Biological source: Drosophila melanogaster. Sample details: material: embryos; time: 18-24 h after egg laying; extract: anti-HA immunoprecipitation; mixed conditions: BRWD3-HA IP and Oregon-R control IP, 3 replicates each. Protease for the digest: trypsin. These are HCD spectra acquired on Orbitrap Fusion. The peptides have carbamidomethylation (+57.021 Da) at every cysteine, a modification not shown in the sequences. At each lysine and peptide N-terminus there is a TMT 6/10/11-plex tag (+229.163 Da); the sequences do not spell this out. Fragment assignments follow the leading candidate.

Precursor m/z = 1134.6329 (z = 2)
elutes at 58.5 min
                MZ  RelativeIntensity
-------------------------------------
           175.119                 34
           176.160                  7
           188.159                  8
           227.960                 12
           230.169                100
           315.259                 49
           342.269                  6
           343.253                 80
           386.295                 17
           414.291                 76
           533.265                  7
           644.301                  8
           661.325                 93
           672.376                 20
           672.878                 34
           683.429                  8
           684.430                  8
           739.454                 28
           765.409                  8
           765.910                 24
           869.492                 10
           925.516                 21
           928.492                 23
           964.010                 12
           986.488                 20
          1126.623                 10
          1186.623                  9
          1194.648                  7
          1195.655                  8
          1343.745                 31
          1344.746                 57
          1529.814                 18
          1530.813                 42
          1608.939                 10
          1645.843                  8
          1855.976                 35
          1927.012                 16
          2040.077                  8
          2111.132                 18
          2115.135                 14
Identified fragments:
* 175.119 = y1 +R
* 533.265 = y4 +QTE
* 661.325 = y5 +Q
* 986.488 = y8 +PLD
* 1343.745 = y9 +K
* 672.376 = y9++
* 1529.814 = y11 +AD
* 765.409 = y11++
* 343.253 = b1 +I
* 414.291 = b2 +A
* 739.454 = b5 +PLD
* 925.516 = b7 +AD
* 644.301 = y5-NH3
* 315.259 = a1
* 386.295 = a2
* 683.429 = int DKPL
* 869.492 = int PLDADK
* 230.169 = intact tag
Candidates, best first:
* IAPLDADKPLDQQTER 99%
PTMs: only the fixed ones
Elemental formula: C93[13C]8H168N24[15N]2O32
Calculated monoisotopic mass: 2267.2527 Da
Share of listed intensity explained: 63%
Bonds covered: 8 of 15
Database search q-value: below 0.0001
Order not fixed by the main ion series: P3-D5, A6-D7, P9-D11, Q13-E15